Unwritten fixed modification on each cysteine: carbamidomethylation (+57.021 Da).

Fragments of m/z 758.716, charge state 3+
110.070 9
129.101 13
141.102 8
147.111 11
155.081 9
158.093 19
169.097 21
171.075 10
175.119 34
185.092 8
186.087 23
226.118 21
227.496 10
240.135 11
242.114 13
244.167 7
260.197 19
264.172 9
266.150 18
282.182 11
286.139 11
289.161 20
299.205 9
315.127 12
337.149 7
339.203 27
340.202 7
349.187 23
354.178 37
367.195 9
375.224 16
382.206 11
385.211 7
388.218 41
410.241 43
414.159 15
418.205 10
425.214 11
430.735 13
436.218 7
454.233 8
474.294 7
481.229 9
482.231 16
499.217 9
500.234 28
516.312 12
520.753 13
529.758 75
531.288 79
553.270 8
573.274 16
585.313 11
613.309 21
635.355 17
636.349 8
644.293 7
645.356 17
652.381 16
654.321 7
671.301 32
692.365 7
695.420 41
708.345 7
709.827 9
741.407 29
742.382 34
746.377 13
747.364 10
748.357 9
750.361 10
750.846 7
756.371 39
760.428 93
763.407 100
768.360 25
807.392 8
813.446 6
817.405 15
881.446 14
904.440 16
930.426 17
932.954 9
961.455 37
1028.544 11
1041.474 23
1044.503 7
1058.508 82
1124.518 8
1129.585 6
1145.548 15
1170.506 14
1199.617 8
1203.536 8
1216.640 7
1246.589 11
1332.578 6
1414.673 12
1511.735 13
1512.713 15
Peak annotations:
mz,ion
129.101,y_1-H2O+
141.102,a_2+
147.111,y_1+
155.081,internal-PG
169.097,b_2+
185.092,internal-SP
226.118,internal-QP
242.114,internal-SPG
264.172,b_3-H2O+
266.150,internal-PPA
282.182,b_3+
286.139,internal-TSP
339.203,internal-PLQ
354.178,internal-QPQ
367.195,internal-PPAT
388.218,y_4+
410.241,b_4+
414.159,internal-PGSGD
481.229,y_10++
516.312,y_5+
520.753,y_11-H2O++
529.758,y_11++
573.274,y_12++
635.355,b_6+
645.356,y_6+
742.382,y_7-H2O+
746.377,b_7-NH3+
747.364,y_16-H2O++
756.371,y_16++
763.407,b_7+
817.405,y_8+
904.440,y_9+
932.954,y_19++
961.455,y_10+
1028.544,b_10+
1041.474,y_11-NH3+
1058.508,y_11+
1129.585,b_11+
1145.548,y_12+
1199.617,b_12-NH3+
1216.640,b_12+
1246.589,y_13+
1414.673,y_15+
1511.735,y_16+
Best hit: APLQPQQPPATSPGSGDEKPSGK, firm, 98%
Formula: C97H156N28O35; Intensity explained: 51%; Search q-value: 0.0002; From protein: 26S proteasome non-ATPase regulatory subunit 2 (PSMD2, P56701); Taxon: Bos taurus; Neutral mass: 2273.126 Da

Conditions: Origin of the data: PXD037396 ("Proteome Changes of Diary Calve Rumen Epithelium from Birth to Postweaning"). Origin (species): Bos taurus. Sample details: strain: Holstein; material: rumen epithelium. Enzyme used for proteolysis: trypsin. MS instrument: Q Exactive HF | fragmentation: HCD.